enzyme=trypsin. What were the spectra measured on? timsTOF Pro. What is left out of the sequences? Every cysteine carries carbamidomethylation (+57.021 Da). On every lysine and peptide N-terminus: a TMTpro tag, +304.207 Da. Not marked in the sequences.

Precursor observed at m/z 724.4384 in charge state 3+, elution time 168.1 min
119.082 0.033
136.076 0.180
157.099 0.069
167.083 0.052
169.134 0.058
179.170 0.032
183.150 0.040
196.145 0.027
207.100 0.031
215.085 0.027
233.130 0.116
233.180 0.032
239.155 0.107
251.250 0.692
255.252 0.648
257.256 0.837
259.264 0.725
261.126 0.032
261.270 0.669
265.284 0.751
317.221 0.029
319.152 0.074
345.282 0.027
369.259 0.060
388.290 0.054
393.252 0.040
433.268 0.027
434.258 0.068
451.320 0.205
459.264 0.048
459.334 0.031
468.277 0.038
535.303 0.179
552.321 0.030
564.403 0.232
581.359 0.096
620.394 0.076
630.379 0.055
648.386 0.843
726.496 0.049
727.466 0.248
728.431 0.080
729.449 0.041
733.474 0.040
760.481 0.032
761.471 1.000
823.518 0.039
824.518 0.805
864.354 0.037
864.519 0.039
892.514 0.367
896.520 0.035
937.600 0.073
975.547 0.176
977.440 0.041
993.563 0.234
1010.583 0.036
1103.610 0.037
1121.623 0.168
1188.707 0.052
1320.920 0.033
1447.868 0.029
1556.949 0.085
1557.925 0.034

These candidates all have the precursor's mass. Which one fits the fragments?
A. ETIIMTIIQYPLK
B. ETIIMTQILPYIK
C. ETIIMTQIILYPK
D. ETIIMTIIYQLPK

Best fit: B

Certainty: 99%
What each peak is: Y immonium (136.076); b1 (434.258); y1 (451.320); int TIIM (459.264); b2 (535.303); y2 (564.403); y7-NH3++ (581.359); a3 (620.394); b3-H2O (630.379); b3 (648.386); y3 (727.466); a4 (733.474); b4 (761.471); y4 (824.518); a5 (864.519); b5 (892.514); y5 (937.600); b6-H2O (975.547); b6 (993.563); b7-H2O (1103.610); b7 (1121.623)